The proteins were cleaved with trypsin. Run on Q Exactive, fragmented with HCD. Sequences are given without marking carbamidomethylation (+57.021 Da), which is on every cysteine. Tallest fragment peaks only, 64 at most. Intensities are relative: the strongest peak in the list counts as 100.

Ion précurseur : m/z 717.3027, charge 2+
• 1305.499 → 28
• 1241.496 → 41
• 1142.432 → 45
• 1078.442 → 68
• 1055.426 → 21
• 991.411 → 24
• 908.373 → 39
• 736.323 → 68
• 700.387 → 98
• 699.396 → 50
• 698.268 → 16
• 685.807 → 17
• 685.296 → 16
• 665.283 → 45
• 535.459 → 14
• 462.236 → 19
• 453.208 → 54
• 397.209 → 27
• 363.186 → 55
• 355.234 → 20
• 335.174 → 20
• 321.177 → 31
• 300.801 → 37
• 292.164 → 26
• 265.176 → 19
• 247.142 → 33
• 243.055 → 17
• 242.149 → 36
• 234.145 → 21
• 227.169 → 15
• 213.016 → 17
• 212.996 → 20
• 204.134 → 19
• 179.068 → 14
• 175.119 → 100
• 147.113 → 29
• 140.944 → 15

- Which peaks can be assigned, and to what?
  175.119 (y1 +R); 453.208 (y3 +YD); 665.283 (y5 +PD); 736.323 (y6 +A); 908.373 (y8 +GD); 1142.432 (y10 +SM(ox)); 1305.499 (y11 +Y); 292.164 (b2 +KY); 698.268 (b6); 991.411 (y9-CH4SO); 1078.442 (y10-CH4SO); 1241.496 (y11-CH4SO); 462.236 (b4-CH4SO)

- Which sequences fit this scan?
  KYSM(ox)GDAPDYDR
Conf.: 99%
Competing matches: none

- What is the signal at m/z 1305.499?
  The identity of the m/z 1305.499 peak is y11: the last 11 residues (YSMGDAPDYDR), charge 1+.

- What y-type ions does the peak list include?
  y1, y3, y5, y6, y8, y10 and y11.

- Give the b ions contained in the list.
  b2 and b6.

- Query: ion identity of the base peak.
  That's y1 at m/z 175.119, in other words the last residue (R), charge 1+.